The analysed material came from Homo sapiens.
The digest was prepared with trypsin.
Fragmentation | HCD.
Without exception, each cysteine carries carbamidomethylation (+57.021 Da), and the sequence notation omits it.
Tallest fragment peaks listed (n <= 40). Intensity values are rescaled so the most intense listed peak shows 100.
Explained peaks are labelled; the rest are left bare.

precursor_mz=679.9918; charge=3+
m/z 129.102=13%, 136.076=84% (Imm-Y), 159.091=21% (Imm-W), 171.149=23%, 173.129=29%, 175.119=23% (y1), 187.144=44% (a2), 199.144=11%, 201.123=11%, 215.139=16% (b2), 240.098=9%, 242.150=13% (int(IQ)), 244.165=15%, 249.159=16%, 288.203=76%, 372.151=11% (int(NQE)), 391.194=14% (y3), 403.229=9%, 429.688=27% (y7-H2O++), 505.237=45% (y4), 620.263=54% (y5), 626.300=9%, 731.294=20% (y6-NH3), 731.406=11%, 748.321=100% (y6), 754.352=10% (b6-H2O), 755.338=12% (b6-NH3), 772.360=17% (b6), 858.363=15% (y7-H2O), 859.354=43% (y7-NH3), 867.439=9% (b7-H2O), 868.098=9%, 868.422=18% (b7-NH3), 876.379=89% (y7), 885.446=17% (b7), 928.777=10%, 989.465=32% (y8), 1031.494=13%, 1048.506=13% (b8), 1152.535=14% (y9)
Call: TLWNQELYIQQDNSER as its M+1 isotope [90%]
Modified residues: none; Molecular formula: C88H133N25O31; Matched intensity: 74%; Protein: G-patch domain and KOW motifs-containing protein (GPKOW, Q92917); Residues: 316-331; Measured neutral mass: 2036.954 Da (M+1 peak)